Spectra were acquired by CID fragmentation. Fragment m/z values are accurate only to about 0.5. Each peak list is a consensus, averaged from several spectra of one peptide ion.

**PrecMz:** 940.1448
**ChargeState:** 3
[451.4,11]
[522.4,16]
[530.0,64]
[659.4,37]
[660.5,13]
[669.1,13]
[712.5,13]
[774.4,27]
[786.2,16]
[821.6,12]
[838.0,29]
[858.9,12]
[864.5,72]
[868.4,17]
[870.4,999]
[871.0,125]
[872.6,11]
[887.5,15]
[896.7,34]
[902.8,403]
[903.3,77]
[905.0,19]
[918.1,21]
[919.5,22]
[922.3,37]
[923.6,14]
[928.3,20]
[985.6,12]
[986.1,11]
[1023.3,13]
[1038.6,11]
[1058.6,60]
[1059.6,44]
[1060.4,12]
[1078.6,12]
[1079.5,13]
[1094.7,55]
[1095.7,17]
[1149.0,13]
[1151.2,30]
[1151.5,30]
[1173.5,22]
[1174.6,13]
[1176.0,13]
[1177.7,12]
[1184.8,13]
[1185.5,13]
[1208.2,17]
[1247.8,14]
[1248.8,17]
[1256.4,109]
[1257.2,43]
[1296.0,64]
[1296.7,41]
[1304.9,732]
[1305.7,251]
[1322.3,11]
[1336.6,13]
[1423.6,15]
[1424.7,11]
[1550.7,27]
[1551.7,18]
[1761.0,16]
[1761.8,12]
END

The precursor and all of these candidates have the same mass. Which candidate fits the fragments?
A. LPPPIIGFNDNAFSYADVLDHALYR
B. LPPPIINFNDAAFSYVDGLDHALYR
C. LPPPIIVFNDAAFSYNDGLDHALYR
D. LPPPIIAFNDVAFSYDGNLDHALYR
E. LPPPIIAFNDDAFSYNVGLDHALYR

LPPPIIAFNDVAFSYDGNLDHALYR, option D. Matched b and y ions by option: 13 for A, 14 for B, 23 for C, 28 for D and 18 for E.

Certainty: confident
Labelled peaks:
1304.9: y23²⁺
902.8: y24³⁺
871.0: y15²⁺
1256.4: y22²⁺
530.0: y9²⁺
1058.6: y9
1094.7: y19²⁺
1059.6: y9+i
659.4: y5
1151.2: y20²⁺
838.0: y22³⁺
774.4: y6
919.5: y16-H2O²⁺
1173.5: y10
928.3: y16²⁺
660.5: y5+i
1174.6: y10+i